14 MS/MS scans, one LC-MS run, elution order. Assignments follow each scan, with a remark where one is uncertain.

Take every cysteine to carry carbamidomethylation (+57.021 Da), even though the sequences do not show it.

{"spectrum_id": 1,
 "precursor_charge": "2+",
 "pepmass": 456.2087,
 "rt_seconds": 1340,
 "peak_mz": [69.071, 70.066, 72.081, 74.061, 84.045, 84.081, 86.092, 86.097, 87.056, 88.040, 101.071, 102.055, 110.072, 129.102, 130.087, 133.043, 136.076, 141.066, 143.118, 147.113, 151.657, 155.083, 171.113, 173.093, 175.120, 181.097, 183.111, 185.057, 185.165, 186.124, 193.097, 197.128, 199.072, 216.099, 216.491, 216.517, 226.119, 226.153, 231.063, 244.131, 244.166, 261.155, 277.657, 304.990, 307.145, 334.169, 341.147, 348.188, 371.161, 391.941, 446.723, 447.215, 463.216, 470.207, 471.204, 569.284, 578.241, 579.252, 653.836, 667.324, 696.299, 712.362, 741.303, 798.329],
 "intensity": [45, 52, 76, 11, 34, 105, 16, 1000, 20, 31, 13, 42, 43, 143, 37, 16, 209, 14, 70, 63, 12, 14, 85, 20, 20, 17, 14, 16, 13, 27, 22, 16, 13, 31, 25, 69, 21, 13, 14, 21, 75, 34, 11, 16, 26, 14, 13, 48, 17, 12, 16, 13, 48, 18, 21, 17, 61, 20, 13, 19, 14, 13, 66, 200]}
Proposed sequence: IGYDDSNK
Match probability: 99%
Identified fragments: 86.097 -> imm(L/I), 136.076 -> imm(Y), 798.329 -> y7, 129.102 -> y1-H2O, 84.081 -> imm(K-NH3), 171.113 -> b2, 143.118 -> a2, 741.303 -> y6, 147.113 -> y1, 578.241 -> y5, 463.216 -> y4, 348.188 -> y3, 130.087 -> y1-NH3, 261.155 -> y2, 88.040 -> imm(D), 244.131 -> y2-NH3, 87.056 -> imm(N), 371.161 -> y6^2, 231.063 -> int(DD)

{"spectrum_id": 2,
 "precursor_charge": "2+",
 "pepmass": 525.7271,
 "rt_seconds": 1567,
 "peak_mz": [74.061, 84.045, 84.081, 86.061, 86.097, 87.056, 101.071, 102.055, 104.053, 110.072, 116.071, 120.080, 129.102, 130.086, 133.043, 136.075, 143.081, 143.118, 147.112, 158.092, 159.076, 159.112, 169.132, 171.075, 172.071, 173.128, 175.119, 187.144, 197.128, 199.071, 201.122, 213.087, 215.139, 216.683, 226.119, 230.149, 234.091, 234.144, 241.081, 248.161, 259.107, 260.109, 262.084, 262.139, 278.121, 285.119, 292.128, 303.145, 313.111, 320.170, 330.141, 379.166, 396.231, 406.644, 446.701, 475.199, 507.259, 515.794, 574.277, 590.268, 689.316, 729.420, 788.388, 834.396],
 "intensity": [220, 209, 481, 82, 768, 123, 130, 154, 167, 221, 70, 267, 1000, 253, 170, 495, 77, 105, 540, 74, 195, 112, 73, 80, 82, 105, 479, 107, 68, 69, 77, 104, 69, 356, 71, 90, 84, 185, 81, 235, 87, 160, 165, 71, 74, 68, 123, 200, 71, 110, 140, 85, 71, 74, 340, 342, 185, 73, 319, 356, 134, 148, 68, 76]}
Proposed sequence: TGGNMPGM(ox)NR
Match probability: 75%
Could also be: TGGNM(ox)PGMNR (20%)
Identified fragments under the best match: 175.119 -> y1, 590.268 -> y5, 475.199 -> y9^2, 74.061 -> a1, 159.076 -> b2, 104.053 -> imm(M), 330.141 -> b4, 87.056 -> imm(N), 158.092 -> y1-NH3, 313.111 -> b4-NH3

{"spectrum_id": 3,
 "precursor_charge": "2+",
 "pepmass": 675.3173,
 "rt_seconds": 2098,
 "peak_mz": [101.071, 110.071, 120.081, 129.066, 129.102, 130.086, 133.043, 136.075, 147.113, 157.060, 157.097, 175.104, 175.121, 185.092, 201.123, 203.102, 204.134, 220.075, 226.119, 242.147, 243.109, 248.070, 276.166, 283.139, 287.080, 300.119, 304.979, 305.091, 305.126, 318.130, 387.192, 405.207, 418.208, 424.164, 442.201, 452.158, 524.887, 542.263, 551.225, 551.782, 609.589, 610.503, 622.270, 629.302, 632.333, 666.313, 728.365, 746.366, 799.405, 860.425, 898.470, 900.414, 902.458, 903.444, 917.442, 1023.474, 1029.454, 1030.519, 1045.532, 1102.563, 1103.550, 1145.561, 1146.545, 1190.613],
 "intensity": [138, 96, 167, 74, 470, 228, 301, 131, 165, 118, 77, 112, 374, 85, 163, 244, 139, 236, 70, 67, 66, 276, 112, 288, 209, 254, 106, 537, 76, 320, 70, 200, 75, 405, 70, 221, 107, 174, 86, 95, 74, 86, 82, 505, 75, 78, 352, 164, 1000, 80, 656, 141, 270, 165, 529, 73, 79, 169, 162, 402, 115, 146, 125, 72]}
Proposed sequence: CSGFVAVSHTER
Match probability: 99%
Identified fragments: 799.405 -> y7, 898.470 -> y8, 305.091 -> b3, 629.302 -> y5, 424.164 -> a4, 1102.563 -> y10, 175.121 -> y1, 728.365 -> y6, 133.043 -> a1, 248.070 -> b2, 220.075 -> a2, 452.158 -> b4, 287.080 -> b3-H2O, 405.207 -> y3, 542.263 -> y4, 120.081 -> imm(F), 1045.532 -> y9, 110.071 -> imm(H), 551.782 -> y10^2, 551.225 -> b5, 622.270 -> b6, 666.313 -> parent-H2O^2, 387.192 -> y3-H2O

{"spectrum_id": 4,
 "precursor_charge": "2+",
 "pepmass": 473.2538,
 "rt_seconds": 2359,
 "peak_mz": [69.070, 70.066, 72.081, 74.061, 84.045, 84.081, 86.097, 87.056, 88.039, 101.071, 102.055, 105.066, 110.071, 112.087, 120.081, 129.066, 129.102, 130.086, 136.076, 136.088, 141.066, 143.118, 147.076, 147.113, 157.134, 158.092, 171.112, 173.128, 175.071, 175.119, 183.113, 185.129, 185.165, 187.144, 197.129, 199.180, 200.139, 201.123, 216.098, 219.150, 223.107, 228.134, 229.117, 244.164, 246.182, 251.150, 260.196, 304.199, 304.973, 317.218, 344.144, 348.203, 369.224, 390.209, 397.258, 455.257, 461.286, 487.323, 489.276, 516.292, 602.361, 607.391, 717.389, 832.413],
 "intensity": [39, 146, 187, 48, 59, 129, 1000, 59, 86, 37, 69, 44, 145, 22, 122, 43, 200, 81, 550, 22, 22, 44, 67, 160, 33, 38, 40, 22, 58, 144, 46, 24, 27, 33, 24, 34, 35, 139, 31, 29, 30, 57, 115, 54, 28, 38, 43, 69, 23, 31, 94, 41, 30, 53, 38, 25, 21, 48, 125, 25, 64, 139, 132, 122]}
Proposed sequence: IDDIVNTR
Match probability: 99%
Identified fragments: 86.097 -> imm(L/I), 72.081 -> imm(V), 175.119 -> y1, 201.123 -> a2, 717.389 -> y6, 489.276 -> y4, 832.413 -> y7, 229.117 -> b2, 344.144 -> b3, 88.039 -> imm(D), 602.361 -> y5, 87.056 -> imm(N), 390.209 -> y3, 74.061 -> imm(T), 158.092 -> y1-NH3, 112.087 -> imm(R-NH3)

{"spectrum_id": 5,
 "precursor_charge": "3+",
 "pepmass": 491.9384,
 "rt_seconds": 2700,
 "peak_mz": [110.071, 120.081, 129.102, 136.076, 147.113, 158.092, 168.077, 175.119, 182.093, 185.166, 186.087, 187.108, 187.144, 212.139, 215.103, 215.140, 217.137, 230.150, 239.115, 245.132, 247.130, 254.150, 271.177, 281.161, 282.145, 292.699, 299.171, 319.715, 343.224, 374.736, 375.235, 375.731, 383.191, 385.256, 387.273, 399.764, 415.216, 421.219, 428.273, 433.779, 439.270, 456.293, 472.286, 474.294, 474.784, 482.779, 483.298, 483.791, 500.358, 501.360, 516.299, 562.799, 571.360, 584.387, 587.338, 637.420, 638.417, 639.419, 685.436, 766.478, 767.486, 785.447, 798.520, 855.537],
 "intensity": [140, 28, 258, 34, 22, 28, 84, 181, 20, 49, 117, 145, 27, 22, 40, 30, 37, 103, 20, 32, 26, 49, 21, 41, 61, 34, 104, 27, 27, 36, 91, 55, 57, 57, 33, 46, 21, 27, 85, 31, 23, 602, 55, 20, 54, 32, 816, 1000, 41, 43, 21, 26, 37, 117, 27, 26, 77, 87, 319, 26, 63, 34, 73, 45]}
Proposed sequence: LVHTLEGHAMPIR
Match probability: 90%
Identified fragments: 175.119 -> y1, 110.071 -> imm(H), 385.256 -> y3, 185.166 -> a2, 158.092 -> y1-NH3, 421.219 -> y11^3, 587.338 -> y5, 562.799 -> y10^2, 271.177 -> y2-NH3, 516.299 -> y4

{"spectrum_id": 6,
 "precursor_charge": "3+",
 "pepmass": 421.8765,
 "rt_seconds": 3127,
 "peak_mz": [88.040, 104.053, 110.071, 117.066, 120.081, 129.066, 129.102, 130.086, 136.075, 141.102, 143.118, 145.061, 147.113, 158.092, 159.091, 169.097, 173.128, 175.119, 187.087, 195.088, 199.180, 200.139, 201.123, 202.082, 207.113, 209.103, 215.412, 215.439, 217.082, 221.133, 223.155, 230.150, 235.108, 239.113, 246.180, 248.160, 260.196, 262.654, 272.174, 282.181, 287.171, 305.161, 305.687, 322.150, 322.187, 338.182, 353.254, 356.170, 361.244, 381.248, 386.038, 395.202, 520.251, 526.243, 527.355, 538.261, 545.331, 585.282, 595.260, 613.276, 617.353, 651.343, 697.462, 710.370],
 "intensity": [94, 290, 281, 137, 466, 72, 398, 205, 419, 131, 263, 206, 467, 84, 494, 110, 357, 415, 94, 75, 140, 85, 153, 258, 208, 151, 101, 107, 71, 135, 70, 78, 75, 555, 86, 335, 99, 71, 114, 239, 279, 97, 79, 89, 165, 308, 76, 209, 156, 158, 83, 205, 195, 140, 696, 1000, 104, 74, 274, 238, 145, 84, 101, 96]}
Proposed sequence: THVGMSIDTFR
Match probability: 99%
Identified fragments: 538.261 -> y4, 239.113 -> b2, 120.081 -> imm(F), 175.119 -> y1, 338.182 -> b3, 104.053 -> imm(M), 110.071 -> imm(H), 595.260 -> b6-H2O, 613.276 -> b6, 395.202 -> b4, 520.251 -> y4-H2O, 322.187 -> y2, 526.243 -> b5, 305.161 -> y2-NH3, 88.040 -> imm(D), 651.343 -> y5, 158.092 -> y1-NH3, 585.282 -> a6

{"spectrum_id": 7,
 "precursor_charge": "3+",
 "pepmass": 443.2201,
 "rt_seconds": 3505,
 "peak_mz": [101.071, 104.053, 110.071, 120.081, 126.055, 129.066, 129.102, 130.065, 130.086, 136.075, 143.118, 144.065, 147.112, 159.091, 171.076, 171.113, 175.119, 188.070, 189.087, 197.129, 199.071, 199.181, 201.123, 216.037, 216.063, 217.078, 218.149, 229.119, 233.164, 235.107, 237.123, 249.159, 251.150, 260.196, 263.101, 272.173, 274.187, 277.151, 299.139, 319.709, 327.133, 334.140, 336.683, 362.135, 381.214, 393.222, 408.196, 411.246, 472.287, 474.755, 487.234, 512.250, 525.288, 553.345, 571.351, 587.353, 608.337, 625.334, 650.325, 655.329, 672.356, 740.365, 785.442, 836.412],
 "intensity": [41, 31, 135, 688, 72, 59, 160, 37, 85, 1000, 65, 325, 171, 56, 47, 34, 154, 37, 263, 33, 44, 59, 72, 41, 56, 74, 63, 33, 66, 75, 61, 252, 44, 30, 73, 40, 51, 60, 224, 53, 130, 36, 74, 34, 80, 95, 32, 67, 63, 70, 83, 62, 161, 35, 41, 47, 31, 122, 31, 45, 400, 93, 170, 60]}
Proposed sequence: DTYYIFNHVR
Match probability: 99%
Identified fragments: 136.075 -> imm(Y), 120.081 -> imm(F), 672.356 -> y5, 189.087 -> a2, 299.139 -> int(YY-CO), 785.442 -> y6, 525.288 -> y4, 175.119 -> y1, 110.071 -> imm(H), 327.133 -> int(YY), 393.222 -> y6^2, 336.683 -> y5^2, 217.078 -> b2, 474.755 -> y7^2, 411.246 -> y3, 274.187 -> y2, 655.329 -> y5-NH3, 199.071 -> b2-H2O, 362.135 -> b3-H2O

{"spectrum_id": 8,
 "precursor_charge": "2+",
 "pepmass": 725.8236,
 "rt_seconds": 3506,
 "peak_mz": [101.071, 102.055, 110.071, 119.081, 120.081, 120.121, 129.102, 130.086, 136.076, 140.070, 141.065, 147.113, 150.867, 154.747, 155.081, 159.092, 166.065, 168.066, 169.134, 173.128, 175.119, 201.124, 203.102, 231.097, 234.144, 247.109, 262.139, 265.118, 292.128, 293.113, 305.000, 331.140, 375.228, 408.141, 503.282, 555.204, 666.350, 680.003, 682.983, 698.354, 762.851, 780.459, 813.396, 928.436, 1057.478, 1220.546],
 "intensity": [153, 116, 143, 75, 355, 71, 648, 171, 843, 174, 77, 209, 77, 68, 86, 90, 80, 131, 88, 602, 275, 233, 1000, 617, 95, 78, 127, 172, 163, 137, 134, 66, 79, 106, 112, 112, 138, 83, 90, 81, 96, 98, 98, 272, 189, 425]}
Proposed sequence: TEYEDFYQIDK
Match probability: 99%
Identified fragments: 203.102 -> a2, 136.076 -> imm(Y), 129.102 -> y1-H2O, 231.097 -> b2, 1220.546 -> y9, 120.081 -> imm(F), 928.436 -> y7, 147.113 -> y1, 1057.478 -> y8, 265.118 -> int(EY-CO), 130.086 -> y1-NH3, 292.128 -> int(YQ), 101.071 -> imm(Q), 666.350 -> y5, 293.113 -> int(EY), 262.139 -> y2, 102.055 -> imm(E), 503.282 -> y4, 555.204 -> int(YEDF), 408.141 -> int(YED), 375.228 -> y3

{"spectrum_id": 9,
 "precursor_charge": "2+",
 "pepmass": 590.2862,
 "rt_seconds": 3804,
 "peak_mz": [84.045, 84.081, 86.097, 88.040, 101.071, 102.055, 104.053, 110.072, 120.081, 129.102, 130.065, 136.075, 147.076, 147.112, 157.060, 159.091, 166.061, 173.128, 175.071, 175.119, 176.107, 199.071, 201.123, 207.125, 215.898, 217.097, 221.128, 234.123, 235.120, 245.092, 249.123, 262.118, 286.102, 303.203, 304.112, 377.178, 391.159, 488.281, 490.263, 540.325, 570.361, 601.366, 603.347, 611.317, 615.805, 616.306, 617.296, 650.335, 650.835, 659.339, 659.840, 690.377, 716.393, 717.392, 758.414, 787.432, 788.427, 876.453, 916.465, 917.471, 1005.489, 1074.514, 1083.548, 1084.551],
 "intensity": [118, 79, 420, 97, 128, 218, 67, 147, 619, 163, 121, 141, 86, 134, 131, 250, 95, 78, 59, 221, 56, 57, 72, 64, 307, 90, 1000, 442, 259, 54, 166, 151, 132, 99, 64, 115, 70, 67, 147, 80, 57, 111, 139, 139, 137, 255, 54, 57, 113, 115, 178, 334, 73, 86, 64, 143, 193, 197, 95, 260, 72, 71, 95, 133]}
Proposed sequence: SSEWSLLSDR
Match probability: 99%
Identified fragments: 86.097 -> imm(L/I), 690.377 -> y6, 159.091 -> imm(W), 175.119 -> y1, 102.055 -> imm(E), 876.453 -> y7, 490.263 -> y4, 603.347 -> y5, 286.102 -> b3-H2O, 157.060 -> b2-H2O, 84.045 -> imm(E-H2O), 377.178 -> y3, 88.040 -> imm(D), 147.076 -> a2, 1005.489 -> y8, 1074.514 -> y9-H2O, 304.112 -> b3, 175.071 -> b2

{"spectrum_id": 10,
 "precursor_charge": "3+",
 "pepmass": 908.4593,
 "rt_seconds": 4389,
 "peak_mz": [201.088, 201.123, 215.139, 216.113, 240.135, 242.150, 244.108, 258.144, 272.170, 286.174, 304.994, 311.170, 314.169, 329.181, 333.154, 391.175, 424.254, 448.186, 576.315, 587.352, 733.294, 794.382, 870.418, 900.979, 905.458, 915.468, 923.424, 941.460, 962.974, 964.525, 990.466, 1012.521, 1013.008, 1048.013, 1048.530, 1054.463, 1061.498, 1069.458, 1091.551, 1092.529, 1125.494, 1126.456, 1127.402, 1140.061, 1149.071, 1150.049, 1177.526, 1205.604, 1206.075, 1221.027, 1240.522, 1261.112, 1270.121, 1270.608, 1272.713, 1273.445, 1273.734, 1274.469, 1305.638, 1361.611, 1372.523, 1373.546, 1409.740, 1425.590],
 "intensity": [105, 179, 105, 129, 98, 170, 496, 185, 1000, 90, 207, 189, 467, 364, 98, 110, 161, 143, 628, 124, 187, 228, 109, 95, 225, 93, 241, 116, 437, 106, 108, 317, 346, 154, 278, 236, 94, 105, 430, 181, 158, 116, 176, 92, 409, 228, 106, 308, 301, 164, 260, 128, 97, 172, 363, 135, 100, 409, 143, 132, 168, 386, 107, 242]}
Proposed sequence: IAELDSAVDAAEEHPDLTSLKEELK
Match probability: 90%
Identified fragments: 314.169 -> b3, 962.974 -> y17^2, 1091.551 -> y20^2, 1149.071 -> y21^2, 1272.713 -> y11, 1012.521 -> y18^2, 1205.604 -> y22^2, 905.458 -> y16^2, 258.144 -> int(SAV), 1048.013 -> y19^2, 1305.638 -> y24^2, 1261.112 -> y23-H2O^2, 1409.740 -> y12, 240.135 -> int(SAV-H2O), 1270.121 -> y23^2, 1140.061 -> y21-H2O^2, 286.174 -> a3

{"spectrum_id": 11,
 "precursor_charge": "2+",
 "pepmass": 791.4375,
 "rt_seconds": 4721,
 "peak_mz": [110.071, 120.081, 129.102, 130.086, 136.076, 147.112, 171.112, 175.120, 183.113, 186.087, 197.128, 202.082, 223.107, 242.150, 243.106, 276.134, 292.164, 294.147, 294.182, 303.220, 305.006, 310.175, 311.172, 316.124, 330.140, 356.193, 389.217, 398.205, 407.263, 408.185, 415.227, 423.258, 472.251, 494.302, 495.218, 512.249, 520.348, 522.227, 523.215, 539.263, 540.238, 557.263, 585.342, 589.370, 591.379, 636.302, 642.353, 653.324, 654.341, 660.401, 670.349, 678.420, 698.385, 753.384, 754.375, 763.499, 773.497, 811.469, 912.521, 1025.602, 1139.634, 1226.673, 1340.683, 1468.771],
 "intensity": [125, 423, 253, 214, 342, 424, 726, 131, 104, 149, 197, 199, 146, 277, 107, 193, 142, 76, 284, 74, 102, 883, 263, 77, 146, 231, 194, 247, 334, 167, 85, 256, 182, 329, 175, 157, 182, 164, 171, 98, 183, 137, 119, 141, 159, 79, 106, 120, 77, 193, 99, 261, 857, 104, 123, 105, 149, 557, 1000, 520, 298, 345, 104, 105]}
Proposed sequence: LGANSNLTIGFAIYK
Match probability: 99%
Identified fragments: 912.521 -> y8, 310.175 -> y2, 698.385 -> y6, 171.112 -> b2, 811.469 -> y7, 1025.602 -> y9, 147.112 -> y1, 120.081 -> imm(F), 1226.673 -> y11, 136.076 -> imm(Y), 494.302 -> y4, 1139.634 -> y10, 242.150 -> b3, 423.258 -> y3, 129.102 -> y1-H2O, 356.193 -> b4, 130.086 -> y1-NH3, 202.082 -> int(NS), 389.217 -> int(IGFA), 276.134 -> int(GFA), 540.238 -> b6-NH3, 186.087 -> int(AN), 330.140 -> int(GANS), 292.164 -> y2-H2O, 557.263 -> b6, 754.375 -> b8-NH3, 653.324 -> b7-NH3, 243.106 -> int(GAN), 642.353 -> a7, 1468.771 -> y14, 753.384 -> b8-H2O, 670.349 -> b7, 539.263 -> b6-H2O, 316.124 -> int(NSN)

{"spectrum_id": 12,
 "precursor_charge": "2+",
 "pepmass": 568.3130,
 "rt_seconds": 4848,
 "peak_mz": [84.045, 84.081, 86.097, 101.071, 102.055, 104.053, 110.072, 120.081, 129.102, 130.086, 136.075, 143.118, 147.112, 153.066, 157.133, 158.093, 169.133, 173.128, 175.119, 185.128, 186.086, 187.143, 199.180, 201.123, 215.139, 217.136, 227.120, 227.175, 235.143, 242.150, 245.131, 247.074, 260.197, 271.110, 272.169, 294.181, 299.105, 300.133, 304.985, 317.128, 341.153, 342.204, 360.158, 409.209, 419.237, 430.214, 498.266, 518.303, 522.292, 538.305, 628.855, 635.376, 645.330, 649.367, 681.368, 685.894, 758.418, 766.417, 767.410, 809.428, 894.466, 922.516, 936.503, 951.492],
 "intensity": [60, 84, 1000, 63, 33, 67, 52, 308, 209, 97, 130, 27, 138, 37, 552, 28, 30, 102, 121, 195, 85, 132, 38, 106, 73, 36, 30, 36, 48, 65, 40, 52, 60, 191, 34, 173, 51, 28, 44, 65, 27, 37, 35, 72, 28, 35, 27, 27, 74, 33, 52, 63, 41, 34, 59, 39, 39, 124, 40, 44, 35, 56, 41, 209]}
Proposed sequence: ALGQMLLDFK
Match probability: 99%
Identified fragments: 86.097 -> imm(L/I), 157.133 -> a2, 120.081 -> imm(F), 951.492 -> y8, 129.102 -> y1-H2O, 185.128 -> b2, 294.181 -> y2, 147.112 -> y1, 766.417 -> y6, 130.086 -> y1-NH3, 186.086 -> int(GQ), 84.081 -> imm(K-NH3), 522.292 -> y4, 409.209 -> y3, 104.053 -> imm(M), 242.150 -> b3, 317.128 -> int(GQM), 101.071 -> imm(Q), 635.376 -> y5, 84.045 -> imm(Q-NH3), 245.131 -> int(ML), 199.180 -> int(LL-CO), 342.204 -> int(LLD), 227.175 -> int(LL), 217.136 -> int(ML-CO), 894.466 -> y7, 430.214 -> int(LGQM), 158.093 -> int(GQ-CO)

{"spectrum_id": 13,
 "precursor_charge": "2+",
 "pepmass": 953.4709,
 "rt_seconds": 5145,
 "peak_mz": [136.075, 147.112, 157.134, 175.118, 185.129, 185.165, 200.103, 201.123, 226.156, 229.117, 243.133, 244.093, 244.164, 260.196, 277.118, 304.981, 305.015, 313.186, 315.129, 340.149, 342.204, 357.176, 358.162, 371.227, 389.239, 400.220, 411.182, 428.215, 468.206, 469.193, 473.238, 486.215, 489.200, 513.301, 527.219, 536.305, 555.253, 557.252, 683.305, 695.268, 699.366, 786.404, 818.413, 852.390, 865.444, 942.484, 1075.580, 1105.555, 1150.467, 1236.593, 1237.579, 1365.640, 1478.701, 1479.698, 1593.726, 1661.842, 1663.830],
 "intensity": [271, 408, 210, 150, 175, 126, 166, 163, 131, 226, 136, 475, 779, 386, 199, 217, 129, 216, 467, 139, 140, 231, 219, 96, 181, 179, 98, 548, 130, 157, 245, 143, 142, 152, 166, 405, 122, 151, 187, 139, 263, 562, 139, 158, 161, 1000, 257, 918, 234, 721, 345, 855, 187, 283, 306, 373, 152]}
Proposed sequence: IAQDLEMYGVSYFEIK
Match probability: 99%
Identified fragments: 942.484 -> y8, 1105.555 -> y9, 1365.640 -> y11, 1236.593 -> y10, 786.404 -> y6, 428.215 -> b4, 244.093 -> int(QD), 315.129 -> int(AQD), 147.112 -> y1, 536.305 -> y4, 260.196 -> y2, 1593.726 -> y13, 1479.698 -> y12 13C, 136.075 -> imm(Y), 699.366 -> y5, 357.176 -> int(QDL), 229.117 -> int(DL), 358.162 -> int(DLE), 313.186 -> b3, 157.134 -> a2, 277.118 -> int(FE), 1478.701 -> y12, 389.239 -> y3, 400.220 -> a4, 185.129 -> b2, 200.103 -> int(AQ), 201.123 -> int(DL-CO), 852.390 -> y14-H2O^2, 486.215 -> int(QDLE), 489.200 -> int(DLEM), 340.149 -> int(DLE-H2O), 243.133 -> int(LE), 411.182 -> b4-NH3, 371.227 -> y3-H2O

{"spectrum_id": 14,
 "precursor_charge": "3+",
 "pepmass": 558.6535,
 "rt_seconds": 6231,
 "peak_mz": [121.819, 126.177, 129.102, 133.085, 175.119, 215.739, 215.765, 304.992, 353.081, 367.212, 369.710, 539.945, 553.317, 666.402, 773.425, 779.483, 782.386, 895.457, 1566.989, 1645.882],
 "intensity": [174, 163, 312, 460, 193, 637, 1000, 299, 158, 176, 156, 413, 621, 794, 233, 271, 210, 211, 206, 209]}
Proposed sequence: KPGQADANLILHQLR
Match probability: 90%
Identified fragments: 666.402 -> y5, 553.317 -> y4, 133.085 -> b3-H2O^2, 779.483 -> y6, 773.425 -> y14^2, 895.457 -> b9, 782.386 -> b8, 175.119 -> y1

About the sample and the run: Proteolytic enzyme: trypsin. Fragmentation: HCD; instrument: Q Exactive HF-X.